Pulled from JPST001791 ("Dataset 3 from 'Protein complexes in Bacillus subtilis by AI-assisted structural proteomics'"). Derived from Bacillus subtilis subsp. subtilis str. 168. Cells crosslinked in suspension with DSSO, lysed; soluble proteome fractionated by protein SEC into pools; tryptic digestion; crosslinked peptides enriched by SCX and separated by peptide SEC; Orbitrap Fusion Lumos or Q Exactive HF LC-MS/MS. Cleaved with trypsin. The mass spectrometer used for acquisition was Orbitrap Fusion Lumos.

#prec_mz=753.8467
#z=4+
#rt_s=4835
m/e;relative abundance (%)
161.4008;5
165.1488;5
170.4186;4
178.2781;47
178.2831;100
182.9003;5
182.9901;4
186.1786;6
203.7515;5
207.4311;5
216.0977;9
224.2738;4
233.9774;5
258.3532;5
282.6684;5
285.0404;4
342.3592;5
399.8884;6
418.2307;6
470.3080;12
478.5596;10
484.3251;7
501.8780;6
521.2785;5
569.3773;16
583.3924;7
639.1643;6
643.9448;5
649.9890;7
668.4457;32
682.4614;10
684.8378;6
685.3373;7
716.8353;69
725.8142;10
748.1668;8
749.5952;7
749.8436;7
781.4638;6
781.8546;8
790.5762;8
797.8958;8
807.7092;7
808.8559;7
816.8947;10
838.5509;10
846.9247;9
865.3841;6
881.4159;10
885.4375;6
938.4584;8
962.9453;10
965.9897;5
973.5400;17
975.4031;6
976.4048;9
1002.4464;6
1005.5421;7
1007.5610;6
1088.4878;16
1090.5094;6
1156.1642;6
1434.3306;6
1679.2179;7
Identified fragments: {"865.3841": "y7", "1002.4464": "y8 +H", "716.8353": "y12^2", "816.8947": "y14^2 +SL", "881.4159": "y15^2 +E", "962.9453": "y16^2 +Y", "975.4031": "b8", "1088.4878": "b9 +L", "684.8378": "y12-CH4SO^2", "781.8546": "b13-H2O^2", "749.5952": "precursor-NH3^4", "685.3373": "y12-CH4SO^2 13C", "749.8436": "precursor-NH3^4 13C"}
Top candidate: SDDDKWLDLYESLPSFVHESQAM[Oxidation]QR 0.90
Chemical formula: C131H194N34O46S | Monoisotopic mass: 3011.3607 Da | Precursor error: -1.0 ppm | Share of listed intensity explained: 25% | Cleavages seen: 7 of 24 | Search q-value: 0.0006 | From protein: Probable ATP-dependent helicase YpvA (ypvA, P50831) | Protein positions: 144-168 | Species: Bacillus subtilis | Neutral mass: 3011.358 Da